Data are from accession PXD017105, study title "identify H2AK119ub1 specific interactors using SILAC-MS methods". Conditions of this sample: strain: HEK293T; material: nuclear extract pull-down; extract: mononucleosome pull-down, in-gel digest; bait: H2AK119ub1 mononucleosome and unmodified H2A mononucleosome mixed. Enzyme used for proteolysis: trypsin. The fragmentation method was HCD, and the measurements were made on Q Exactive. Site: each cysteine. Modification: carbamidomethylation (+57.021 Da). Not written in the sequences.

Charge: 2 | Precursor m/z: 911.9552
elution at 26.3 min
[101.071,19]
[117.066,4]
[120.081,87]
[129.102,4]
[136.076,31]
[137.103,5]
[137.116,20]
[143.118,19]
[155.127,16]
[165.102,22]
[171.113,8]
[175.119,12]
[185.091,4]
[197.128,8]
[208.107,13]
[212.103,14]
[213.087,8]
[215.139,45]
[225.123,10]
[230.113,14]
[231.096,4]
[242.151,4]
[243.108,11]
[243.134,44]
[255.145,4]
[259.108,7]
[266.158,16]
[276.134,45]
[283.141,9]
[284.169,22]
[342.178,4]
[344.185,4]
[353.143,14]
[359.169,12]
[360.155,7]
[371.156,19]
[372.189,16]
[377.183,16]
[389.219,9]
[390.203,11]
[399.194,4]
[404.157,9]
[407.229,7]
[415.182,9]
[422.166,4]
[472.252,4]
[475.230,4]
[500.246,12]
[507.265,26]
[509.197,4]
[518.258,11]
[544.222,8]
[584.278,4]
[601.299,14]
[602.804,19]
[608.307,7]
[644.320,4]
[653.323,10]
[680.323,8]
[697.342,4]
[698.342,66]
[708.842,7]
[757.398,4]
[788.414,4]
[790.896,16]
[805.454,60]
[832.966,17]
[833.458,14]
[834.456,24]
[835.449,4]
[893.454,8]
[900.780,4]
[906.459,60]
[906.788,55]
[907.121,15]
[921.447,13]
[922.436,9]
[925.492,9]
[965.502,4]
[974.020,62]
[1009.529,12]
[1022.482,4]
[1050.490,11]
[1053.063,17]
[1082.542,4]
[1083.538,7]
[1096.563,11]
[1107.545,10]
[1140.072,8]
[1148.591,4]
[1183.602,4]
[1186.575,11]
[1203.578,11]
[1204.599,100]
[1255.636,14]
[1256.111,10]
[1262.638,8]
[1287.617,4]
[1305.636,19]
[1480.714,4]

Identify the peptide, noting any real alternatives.
ELFQTPGTDK[Label:13C(6)15N(2)]PTTDEK[Label:13C(6)15N(2)] [99%]

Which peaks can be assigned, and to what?
101.07: immonium Q; 120.08: immonium F; 137.12: y1-H2O; 155.13: y1; 215.14: a2; 225.12: b2-H2O; 243.13: b2; 266.16: y2-H2O; 284.17: y2; 359.17: internal FQT-H2O; 371.16: internal PGTD; 372.19: b3-H2O; 377.18: internal FQT; 389.22: internal LFQ; 390.20: b3; 399.19: y3; 415.18: internal PTTD; 500.25: y4; 507.27: internal PGTDK[Label:13C(6)15N(2)]; 518.26: b4; 544.22: internal PTTDE; 601.30: y5; 602.80: y11 2+; 644.32: y12-H2O 2+; 653.32: y12 2+; 680.32: y6-H2O; 698.34: y6; 708.84: y13-NH3 2+; 790.90: y14 2+; 834.46: y7; 1107.55: y10; 1186.58: y11-H2O; 1204.60: y11; 1287.62: y12-H2O; 1305.64: y12